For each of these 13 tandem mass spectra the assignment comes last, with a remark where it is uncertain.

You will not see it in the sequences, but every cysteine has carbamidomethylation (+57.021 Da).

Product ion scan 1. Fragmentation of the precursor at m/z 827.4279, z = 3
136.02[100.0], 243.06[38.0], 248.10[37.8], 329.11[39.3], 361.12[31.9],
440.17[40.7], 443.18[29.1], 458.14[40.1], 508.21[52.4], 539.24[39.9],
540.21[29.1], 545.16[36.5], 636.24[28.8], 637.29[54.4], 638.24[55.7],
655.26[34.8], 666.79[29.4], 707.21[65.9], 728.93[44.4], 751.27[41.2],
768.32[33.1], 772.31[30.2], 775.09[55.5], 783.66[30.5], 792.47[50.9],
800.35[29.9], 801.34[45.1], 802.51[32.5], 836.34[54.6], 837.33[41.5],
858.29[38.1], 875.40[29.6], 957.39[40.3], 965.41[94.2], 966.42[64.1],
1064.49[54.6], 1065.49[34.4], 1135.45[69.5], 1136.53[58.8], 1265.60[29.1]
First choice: QKEVAVYGVNQEAVEEAQFLTK
Est. probability: 99%
Ion assignments: 248.10: y(2) | 361.12: y(3) | 508.21: y(4) | 636.24: y(5) | 707.21: y(6) | 836.34: y(7) | 965.41: y(8) | 1064.49: y(9) | 1135.45: y(10) | 243.06: b(4)^2 | 655.26: b(6) | 875.40: b(8) | 545.16: b(10)^2 | 539.24: b(5)-17 | 637.29: b(6)-18 | 638.24: b(6)-17 | 800.35: b(7)-18 | 801.34: b(7)-17 | 957.39: b(9)-17 | 136.02: imm. Y | 966.42: y(8) iso1 | 1065.49: y(9) iso1 | 1136.53: y(10) iso1

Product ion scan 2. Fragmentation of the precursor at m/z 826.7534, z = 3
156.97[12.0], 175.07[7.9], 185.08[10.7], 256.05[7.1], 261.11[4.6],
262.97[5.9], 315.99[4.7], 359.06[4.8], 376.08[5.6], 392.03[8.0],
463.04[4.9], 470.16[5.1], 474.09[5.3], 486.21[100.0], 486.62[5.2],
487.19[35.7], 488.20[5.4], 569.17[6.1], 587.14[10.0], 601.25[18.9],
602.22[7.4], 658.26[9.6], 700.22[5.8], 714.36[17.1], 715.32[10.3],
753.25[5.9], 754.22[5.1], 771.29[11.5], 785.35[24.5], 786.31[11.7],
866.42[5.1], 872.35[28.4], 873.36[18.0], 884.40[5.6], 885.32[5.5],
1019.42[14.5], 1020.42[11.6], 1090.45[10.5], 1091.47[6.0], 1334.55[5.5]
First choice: ALATDADILLM[+15.9949]DEAFSALDPLTR
Est. probability: 99%
Ion assignments: 175.07: y(1) | 486.21: y(4) | 601.25: y(5) | 714.36: y(6) | 785.35: y(7) | 872.35: y(8) | 1019.42: y(9) | 1090.45: y(10) | 1334.55: y(12) | 185.08: b(2) | 256.05: b(3) | 658.26: b(7) | 771.29: b(8) | 884.40: b(9) | 753.25: b(8)-18 | 866.42: b(9)-18 | 156.97: a(2) or y(1)-18 | 602.22: y(5) iso1 | 715.32: y(6) iso1 | 786.31: y(7) iso1 | 873.36: y(8) iso1 | 1020.42: y(9) iso1 | 1091.47: y(10) iso1

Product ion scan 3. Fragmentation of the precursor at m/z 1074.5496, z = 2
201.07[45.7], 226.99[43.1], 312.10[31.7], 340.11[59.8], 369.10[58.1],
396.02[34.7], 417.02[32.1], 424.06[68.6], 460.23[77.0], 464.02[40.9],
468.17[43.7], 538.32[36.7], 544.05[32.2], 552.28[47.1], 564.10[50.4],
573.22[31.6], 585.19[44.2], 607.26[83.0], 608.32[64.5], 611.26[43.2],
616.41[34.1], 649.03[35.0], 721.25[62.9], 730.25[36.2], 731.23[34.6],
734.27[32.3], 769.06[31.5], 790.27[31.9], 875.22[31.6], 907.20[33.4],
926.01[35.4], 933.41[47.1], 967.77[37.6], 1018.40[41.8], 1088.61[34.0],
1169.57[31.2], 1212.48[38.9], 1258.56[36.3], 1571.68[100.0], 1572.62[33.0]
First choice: AM[+15.9949]DDDINTPAALAILFELAK
Est. probability: 60%
Ion assignments: 460.23: y(4) | 607.26: y(5) | 1088.61: y(10) | 564.10: b(5) | 875.22: b(8)-17

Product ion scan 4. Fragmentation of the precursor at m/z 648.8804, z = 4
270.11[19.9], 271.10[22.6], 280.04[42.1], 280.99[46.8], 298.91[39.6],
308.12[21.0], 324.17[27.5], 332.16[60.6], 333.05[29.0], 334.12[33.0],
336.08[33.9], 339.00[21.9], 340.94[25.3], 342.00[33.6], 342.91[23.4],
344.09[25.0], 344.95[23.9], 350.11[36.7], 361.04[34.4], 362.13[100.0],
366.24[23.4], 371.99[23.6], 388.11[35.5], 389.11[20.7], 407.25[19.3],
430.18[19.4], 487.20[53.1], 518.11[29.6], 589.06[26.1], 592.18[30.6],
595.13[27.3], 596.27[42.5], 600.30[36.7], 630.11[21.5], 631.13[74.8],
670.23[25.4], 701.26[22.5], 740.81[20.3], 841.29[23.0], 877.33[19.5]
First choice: SGKPLLILAEDIEKEALATLVVNR
Est. probability: 60%
Ion assignments: 388.11: y(3) | 487.20: y(4) | 600.30: y(5) | 701.26: y(6) | 596.27: b(6) | 298.91: b(6)^2 | 271.10: y(2)-18

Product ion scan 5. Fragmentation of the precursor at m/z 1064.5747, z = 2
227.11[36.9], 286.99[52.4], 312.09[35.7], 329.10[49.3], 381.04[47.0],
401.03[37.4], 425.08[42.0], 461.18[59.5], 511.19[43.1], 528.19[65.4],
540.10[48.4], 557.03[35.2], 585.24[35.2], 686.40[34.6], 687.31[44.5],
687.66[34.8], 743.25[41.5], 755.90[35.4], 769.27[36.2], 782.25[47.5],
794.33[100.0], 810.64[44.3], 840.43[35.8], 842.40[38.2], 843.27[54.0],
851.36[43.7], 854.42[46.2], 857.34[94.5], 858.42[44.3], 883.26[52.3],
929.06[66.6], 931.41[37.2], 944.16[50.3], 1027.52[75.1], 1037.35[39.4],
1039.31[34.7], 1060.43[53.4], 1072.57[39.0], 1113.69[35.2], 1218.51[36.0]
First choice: AVASQAQANFIAVNGPELLSK
Est. probability: 90%
Ion assignments: 686.40: y(6) | 743.25: y(7) | 857.34: y(8) | 1027.52: y(10) | 944.16: y(18)^2 | 329.10: b(4) | 528.19: b(6) | 511.19: b(6)-17 | 858.42: y(8) iso1

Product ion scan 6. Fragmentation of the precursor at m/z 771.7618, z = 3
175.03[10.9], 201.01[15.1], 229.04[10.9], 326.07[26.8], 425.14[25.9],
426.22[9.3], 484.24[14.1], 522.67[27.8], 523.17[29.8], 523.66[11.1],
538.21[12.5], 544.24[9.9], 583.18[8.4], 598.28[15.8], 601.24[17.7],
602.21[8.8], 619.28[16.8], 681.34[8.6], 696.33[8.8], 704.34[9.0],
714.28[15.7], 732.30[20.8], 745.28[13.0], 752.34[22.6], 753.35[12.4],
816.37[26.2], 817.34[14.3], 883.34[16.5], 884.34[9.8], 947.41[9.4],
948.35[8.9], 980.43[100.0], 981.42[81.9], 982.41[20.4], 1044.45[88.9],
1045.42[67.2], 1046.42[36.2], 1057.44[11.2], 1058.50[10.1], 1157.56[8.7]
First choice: LGSTFLLPVEVIPMAM[+15.9949]NPVIR
Est. probability: 98%
Ion assignments: 175.03: y(1) | 484.24: y(4) | 598.28: y(5) | 745.28: y(6) | 816.37: y(7) | 947.41: y(8) | 1044.45: y(9) | 522.67: y(9)^2 | 1157.56: y(10) | 619.28: b(6) | 732.30: b(7) | 1057.44: b(10) | 601.24: b(6)-18 | 714.28: b(7)-18 | 704.34: a(7) | 602.21: b(6)-18 iso1 | 817.34: y(7) iso1 | 1045.42: y(9) iso1

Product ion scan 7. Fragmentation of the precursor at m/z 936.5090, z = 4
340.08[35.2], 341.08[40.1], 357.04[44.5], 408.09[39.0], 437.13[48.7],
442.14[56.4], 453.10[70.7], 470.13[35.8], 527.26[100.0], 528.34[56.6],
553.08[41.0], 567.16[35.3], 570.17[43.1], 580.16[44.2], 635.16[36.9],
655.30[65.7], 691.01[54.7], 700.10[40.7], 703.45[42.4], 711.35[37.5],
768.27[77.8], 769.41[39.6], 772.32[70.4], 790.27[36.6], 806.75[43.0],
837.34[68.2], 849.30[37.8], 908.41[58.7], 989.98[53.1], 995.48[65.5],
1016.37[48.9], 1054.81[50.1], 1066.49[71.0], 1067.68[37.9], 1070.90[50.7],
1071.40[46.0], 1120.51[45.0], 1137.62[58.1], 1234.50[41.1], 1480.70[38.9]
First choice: ANGNIILVIDEIHTVVGAGAIEGSM[+15.9949]DAANILKPALAR
Est. probability: 90%
Ion assignments: 527.26: y(5) | 655.30: y(6) | 768.27: y(7) | 995.48: y(9) | 1066.49: y(10) | 1137.62: y(11) | 772.32: y(15)^2 | 1070.90: y(22)^2 | 1120.51: y(23)^2 | 357.04: b(4) | 470.13: b(5) | 908.41: b(9) | 341.08: y(3)-18 | 453.10: b(5)-17 | 769.41: y(7) iso1 | 1067.68: y(10) iso1

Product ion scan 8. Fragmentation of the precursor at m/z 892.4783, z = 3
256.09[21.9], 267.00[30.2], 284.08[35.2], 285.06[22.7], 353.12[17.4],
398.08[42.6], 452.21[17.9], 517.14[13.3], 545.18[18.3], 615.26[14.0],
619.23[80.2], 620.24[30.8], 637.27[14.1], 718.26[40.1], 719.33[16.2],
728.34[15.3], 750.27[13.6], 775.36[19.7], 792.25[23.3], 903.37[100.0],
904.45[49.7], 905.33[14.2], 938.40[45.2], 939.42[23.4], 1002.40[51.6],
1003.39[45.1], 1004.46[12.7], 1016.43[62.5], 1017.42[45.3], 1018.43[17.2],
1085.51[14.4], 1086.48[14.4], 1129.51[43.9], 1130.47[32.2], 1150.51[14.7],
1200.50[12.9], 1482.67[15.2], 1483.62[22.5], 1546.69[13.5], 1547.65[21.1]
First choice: HEPVGVVGQIIPWNFPLLM[+15.9949]QAWK
Est. probability: 90%
Ion assignments: 792.25: y(6) | 905.33: y(7) | 1002.40: y(8) | 1546.69: y(12) | 267.00: b(2) | 619.23: b(6) | 718.26: b(7) | 775.36: b(8) | 903.37: b(9) | 452.21: b(9)^2 | 1016.43: b(10) | 1129.51: b(11) | 620.24: b(6) iso1 | 719.33: b(7) iso1 | 904.45: b(9) iso1 | 1017.42: b(10) iso1 | 1130.47: b(11) iso1

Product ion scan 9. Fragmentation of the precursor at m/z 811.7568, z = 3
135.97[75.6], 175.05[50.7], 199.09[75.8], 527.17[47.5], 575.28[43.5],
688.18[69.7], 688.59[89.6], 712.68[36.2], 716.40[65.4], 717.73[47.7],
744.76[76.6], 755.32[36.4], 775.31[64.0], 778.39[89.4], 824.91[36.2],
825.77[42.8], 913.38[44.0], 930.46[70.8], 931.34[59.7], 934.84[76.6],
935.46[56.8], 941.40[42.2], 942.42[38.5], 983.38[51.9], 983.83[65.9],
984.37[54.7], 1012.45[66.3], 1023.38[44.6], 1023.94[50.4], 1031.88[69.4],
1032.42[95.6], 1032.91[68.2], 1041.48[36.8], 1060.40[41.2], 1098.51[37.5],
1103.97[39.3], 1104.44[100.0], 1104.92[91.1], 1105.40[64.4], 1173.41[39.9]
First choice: LIGSPPGYVGYNEGGQLTEAVRR
Est. probability: 90%
Ion assignments: 175.05: y(1) | 775.31: y(14)^2 | 824.91: y(15)^2 | 934.84: y(17)^2 | 983.83: y(18)^2 | 1032.42: y(19)^2 | 688.59: y(19)^3 | 1103.97: y(21)^2 | 941.40: b(10) | 199.09: a(2) | 135.97: imm. Y

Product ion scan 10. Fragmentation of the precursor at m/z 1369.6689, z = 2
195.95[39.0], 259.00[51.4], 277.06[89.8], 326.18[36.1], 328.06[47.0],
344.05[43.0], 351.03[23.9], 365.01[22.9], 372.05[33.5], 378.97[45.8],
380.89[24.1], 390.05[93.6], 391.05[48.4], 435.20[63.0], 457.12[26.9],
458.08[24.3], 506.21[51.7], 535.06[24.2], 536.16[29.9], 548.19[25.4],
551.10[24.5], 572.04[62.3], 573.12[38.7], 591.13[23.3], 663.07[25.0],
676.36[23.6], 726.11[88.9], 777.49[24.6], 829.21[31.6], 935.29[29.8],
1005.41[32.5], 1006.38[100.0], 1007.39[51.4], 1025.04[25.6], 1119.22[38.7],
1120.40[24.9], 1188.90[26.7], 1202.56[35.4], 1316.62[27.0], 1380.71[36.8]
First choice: EM[+15.9949]LLPDDEDATIIM[+15.9949]IATGTGIAPYR
Est. probability: 90%
Ion assignments: 435.20: y(3) | 506.21: y(4) | 676.36: y(6) | 777.49: y(7) | 935.29: y(9) | 1006.38: y(10) | 277.06: b(2) | 390.05: b(3) | 259.00: b(2)-18 | 372.05: b(3)-18 | 1007.39: y(10) iso1

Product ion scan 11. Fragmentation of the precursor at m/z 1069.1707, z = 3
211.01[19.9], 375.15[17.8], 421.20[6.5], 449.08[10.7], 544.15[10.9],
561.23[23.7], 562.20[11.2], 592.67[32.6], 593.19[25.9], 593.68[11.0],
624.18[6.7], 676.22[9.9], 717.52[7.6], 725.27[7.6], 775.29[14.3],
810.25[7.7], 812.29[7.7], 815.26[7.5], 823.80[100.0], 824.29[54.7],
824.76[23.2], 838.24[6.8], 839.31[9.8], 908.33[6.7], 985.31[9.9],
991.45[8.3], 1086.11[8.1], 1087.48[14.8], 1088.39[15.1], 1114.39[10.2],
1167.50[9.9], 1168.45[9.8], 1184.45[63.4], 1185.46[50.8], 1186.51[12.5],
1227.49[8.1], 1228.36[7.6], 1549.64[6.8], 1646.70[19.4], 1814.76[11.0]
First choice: DMVQNHLM[+15.9949]QLFSLTAM[+15.9949]EPPNSLDADSIR
Est. probability: 85%
Ion assignments: 375.15: y(3) | 561.23: y(5) | 676.22: y(6) | 1087.48: y(10) | 592.67: y(11)^2 | 725.27: b(6) | 838.24: b(7) | 985.31: b(8) | 1167.50: y(11)-17 | 1814.76: y(17)-18 | 810.25: a(7) | 1646.70: a(14) | 544.15: y(5)-17 or y(10)^2 | 1184.45: y(11) or y(21)^2 | 562.20: y(5) iso1

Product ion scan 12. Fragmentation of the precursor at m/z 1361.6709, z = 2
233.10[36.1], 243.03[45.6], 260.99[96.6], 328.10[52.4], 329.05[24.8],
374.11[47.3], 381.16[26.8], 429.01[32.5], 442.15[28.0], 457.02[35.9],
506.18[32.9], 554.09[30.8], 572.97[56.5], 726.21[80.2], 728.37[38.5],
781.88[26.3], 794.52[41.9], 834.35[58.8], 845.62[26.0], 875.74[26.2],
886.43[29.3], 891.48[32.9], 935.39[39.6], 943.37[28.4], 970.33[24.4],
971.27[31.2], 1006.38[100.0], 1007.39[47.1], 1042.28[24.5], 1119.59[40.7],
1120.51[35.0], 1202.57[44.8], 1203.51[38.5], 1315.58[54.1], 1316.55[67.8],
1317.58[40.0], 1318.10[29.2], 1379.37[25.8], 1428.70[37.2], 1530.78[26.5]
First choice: EMLLPDDEDATIIM[+15.9949]IATGTGIAPYR
Est. probability: 90%
Ion assignments: 506.18: y(4) | 834.35: y(8) | 935.39: y(9) | 1006.38: y(10) | 1119.59: y(11) | 260.99: b(2) | 374.11: b(3) | 943.37: b(8) | 243.03: b(2)-18 | 233.10: a(2) | 1007.39: y(10) iso1 | 1120.51: y(11) iso1

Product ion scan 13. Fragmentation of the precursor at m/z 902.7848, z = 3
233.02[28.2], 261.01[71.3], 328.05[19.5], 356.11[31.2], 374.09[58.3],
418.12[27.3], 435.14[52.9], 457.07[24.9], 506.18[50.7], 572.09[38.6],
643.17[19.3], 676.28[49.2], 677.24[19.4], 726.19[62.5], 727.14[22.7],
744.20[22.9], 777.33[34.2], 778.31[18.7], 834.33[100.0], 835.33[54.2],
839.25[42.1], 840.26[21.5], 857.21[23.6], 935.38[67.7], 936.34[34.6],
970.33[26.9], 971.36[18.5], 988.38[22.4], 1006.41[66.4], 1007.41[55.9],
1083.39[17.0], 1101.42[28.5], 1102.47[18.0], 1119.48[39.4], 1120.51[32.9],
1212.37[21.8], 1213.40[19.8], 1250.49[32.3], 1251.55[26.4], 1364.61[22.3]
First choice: EMLLPDDEDATIIMIATGTGIAPYR
Est. probability: 90%
Ion assignments: 435.14: y(3) | 506.18: y(4) | 676.28: y(6) | 777.33: y(7) | 834.33: y(8) | 935.38: y(9) | 1006.41: y(10) | 1119.48: y(11) | 1250.49: y(12) | 261.01: b(2) | 374.09: b(3) | 988.38: y(10)-18 | 356.11: b(3)-18 | 1212.37: b(11)-18 | 233.02: a(2) | 418.12: y(3)-17 or y(8)^2 | 677.24: y(6) iso1 | 778.31: y(7) iso1 | 835.33: y(8) iso1 | 936.34: y(9) iso1 | 1120.51: y(11) iso1 | 1213.40: b(11)-18 iso1 | 1251.55: y(12) iso1

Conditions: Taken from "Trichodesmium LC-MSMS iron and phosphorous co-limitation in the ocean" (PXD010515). The sample is from Trichodesmium erythraeum IMS101. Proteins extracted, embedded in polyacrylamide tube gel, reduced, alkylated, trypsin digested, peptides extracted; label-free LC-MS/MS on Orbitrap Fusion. Recorded for this sample: strain: IMS101. The digest was prepared with trypsin. Instrument used: Orbitrap Fusion. Fragments were measured at unit resolution, so match them within 0.5 m/z.